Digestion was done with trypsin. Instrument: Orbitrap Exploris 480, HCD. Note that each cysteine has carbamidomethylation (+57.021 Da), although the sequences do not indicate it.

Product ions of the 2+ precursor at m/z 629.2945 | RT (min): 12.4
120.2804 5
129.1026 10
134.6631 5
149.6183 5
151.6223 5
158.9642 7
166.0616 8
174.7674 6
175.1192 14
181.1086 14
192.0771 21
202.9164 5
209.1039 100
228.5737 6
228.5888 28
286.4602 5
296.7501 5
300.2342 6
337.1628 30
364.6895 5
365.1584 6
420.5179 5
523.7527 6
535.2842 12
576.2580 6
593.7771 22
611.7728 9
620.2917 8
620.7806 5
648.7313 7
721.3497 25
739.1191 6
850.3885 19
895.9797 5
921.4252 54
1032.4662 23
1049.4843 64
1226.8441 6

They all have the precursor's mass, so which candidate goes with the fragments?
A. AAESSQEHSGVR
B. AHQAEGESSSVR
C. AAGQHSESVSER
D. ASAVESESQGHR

Result: B, AHQAEGESSSVR. Matched ions (b and y): 2 for A, 9 for B, 2 for C and 2 for D.

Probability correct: 0.99
Annotated peaks:
175.1192  y1
181.1086  a2
209.1039  b2
337.1628  b3
535.2842  y5
576.2580  b6-H2O
593.7771  y11++
620.2917  p-H2O++
620.7806  p-NH3++
721.3497  y7
850.3885  y8
921.4252  y9
1032.4662  y10-NH3
1049.4843  y10